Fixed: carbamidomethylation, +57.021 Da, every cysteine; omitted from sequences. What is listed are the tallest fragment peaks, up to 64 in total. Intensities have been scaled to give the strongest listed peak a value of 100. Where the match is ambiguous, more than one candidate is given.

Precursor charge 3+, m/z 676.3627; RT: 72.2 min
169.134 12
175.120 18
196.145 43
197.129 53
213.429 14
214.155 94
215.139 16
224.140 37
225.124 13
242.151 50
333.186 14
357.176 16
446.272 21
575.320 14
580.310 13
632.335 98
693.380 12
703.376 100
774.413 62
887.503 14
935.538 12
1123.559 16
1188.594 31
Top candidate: QILQDLKDGELAAGEIASR (99%)
PTMs: none; Theoretical neutral mass: 2026.0695 Da; Matched intensity: 81%; Backbone bonds with an ion: 10 of 18; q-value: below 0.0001; Precursor neutral mass: 2026.066 Da
What each peak is:
703.376  y7
632.335  y6
214.155  a2
774.413  y8
242.151  b2
224.140  b2-H2O
1188.594  y12
446.272  y4
175.120  y1
357.176  int LQD
1123.559  b10-NH3
887.503  y9
333.186  y3
575.320  y5
580.310  b5-H2O
225.124  b2-NH3
693.380  b6-H2O

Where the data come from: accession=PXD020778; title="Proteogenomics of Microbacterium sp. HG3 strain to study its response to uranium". Derived from Microbacterium sp. Recorded for this sample: strain: HG3. Proteolysis was carried out with trypsin. Spectra were acquired on Q Exactive HF.